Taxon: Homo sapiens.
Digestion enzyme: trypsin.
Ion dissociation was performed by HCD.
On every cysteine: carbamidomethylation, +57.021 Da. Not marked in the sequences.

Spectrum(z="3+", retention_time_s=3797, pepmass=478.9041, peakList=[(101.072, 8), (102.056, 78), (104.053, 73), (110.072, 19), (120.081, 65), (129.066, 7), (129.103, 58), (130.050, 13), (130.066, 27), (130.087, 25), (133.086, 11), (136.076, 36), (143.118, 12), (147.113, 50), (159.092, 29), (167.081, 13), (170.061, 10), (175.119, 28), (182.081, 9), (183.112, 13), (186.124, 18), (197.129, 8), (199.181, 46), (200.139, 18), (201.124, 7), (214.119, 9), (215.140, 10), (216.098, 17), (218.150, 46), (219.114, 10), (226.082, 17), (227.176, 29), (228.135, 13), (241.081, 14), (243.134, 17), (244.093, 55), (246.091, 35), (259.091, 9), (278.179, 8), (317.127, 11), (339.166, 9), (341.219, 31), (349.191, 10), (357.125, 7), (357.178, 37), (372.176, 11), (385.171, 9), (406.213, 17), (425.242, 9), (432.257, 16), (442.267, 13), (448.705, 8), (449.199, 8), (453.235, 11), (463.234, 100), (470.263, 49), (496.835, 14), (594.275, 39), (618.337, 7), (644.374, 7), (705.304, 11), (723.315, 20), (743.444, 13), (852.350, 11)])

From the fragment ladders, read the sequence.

The neutral mass of the precursor (m/z 478.9041, 3+) is 1433.690 Da.

For the y series, read from the C-terminus and start from water plus a proton (19.018):
y1 147.113: +128.095 = K
y2 218.150: +71.037 = A
y3 349.191: +131.041 = M
y4 406.213: +57.022 = G
y5 463.234: +57.021 = G
y6 594.275: +131.041 = M
y7 723.315: +129.040 = E
MH+ exceeds the last y ion by 711.38, corresponding to a gap of unknown composition

b ions read from the N-terminal end; the starting point is a proton (1.007):
b2 227.176: +226.169 = tentatively L/I + L/I
b3 341.219: +114.043 = N
b4 470.263: +129.044 = E

Across the two ladders, b 470.263 to the complement of y 723.315: 242.13 = a gap (could be E + L/I, or K + N, in either order)

Reading, N- to C-terminus: {226.169}NE{242.13}EMGGMAK (unresolved stretches are given as masses).

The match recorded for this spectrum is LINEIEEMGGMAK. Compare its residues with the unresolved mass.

226.169: LI, 226.168 by calculation
242.13: IE, 242.127 by calculation
Its calculated mass is 1433.689 Da, and the precursor gives 1433.690.

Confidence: very high, 99%
Ion assignments: y1 147.113, y2 218.150, y3 349.191, y4 406.213, y5 463.234, y6 594.275, y7 723.315, b2 227.176, b3 341.219, b4 470.263, y1-H2O 129.103, y1-NH3 130.087, y2-H2O 200.139, y2-NH3 201.124, y7-H2O 705.304, b4-NH3 453.235, a2 199.181, a4 442.267, internal MGG 246.091, internal GGMA 317.127, internal INE-H2O 339.166, internal INE 357.178, internal EIE 372.176, immonium E 102.056, immonium M 104.053